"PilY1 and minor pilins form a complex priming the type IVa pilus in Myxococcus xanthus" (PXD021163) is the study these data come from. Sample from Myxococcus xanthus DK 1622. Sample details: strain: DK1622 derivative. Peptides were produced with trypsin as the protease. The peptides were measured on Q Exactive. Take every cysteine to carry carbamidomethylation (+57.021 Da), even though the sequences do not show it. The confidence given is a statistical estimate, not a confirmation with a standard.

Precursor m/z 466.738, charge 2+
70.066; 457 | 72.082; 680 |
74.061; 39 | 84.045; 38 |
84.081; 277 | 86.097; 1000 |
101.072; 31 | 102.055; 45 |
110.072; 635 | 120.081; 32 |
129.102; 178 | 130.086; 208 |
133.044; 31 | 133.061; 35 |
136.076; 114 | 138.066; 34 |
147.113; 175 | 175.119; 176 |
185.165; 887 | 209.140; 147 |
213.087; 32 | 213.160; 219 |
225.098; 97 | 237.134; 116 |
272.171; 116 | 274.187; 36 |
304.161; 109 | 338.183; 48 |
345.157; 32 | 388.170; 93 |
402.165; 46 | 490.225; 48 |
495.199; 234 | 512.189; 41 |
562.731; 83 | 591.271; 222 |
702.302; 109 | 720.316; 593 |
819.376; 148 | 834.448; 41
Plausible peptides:
* LVETGEER, confident
Calculated monoisotopic mass: 931.4611 Da
Cleavages seen: 6 of 7
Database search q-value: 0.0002
Measured neutral mass: 931.461 Da
Peaks accounted for:
70.066; 457 ? | 72.082; 680 imm. V |
74.061; 39 imm. T | 84.045; 38 imm. E-18 |
84.081; 277 ? | 86.097; 1000 imm. L/I |
101.072; 31 ? | 102.055; 45 imm. E |
110.072; 635 ? | 120.081; 32 ? |
129.102; 178 ? | 130.086; 208 ? |
133.044; 31 ? | 133.061; 35 ? |
136.076; 114 ? | 138.066; 34 ? |
147.113; 175 ? | 175.119; 176 y1 |
185.165; 887 a2 | 209.140; 147 ? |
213.087; 32 ? | 213.160; 219 b2 |
225.098; 97 ? | 237.134; 116 ? |
272.171; 116 ? | 274.187; 36 ? |
304.161; 109 y2 | 338.183; 48 ? |
345.157; 32 ? | 388.170; 93 ? |
402.165; 46 ? | 490.225; 48 y4 |
495.199; 234 ? | 512.189; 41 ? |
562.731; 83 ? | 591.271; 222 y5 |
702.302; 109 y6-18 | 720.316; 593 y6 |
819.376; 148 y7 | 834.448; 41 ?